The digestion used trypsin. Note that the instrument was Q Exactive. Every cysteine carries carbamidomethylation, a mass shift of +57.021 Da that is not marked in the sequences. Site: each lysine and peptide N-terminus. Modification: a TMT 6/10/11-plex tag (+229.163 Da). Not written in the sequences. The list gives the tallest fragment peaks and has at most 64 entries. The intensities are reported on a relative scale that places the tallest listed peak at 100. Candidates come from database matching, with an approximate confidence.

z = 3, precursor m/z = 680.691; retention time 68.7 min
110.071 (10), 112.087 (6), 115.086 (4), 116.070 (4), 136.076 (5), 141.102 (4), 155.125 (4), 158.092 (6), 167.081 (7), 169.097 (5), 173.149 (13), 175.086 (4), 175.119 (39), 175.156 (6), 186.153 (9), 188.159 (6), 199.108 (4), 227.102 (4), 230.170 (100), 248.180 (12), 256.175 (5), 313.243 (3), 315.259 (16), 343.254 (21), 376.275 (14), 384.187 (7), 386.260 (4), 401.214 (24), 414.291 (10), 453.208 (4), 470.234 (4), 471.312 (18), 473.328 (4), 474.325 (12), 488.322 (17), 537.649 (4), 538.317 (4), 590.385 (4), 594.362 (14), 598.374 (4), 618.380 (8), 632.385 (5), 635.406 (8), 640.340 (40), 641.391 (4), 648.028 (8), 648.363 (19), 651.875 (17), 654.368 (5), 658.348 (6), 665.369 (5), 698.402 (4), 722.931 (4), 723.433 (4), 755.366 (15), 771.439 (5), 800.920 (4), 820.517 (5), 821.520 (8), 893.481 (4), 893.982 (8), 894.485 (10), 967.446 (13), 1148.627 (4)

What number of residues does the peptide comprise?
The peptide has 13 residues.

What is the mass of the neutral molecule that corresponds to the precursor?
The value is 2039.051 Da, the product of (m/z − 1.00728) and 3.

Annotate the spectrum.
230.170,intact tag
640.340,y6-H3PO4
175.119,y1
401.214,y3
343.254,b1
471.312,b2
488.322,b4^2
651.875,b7^2
315.259,a1
755.366,y7-H3PO4
594.362,b6^2
967.446,y9-H3PO4
618.380,b3
648.028,precursor-H3PO4^3
384.187,y3-NH3
158.092,y1-NH3
112.087,imm. R-NH3
771.439,b10-H3PO4^2
590.385,a3
199.108,internal PE-CO
470.234,y4-H3PO4
227.102,internal PE

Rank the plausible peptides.
IQFKPDDGIS[Phospho]PER
Match confidence: 0.99

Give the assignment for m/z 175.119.
You are looking at y1 at m/z 175.119, which corresponds to the last residue (R), charge 1+.

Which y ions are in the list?
y1 and y3.

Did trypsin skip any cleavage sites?
Missed cleavages: none.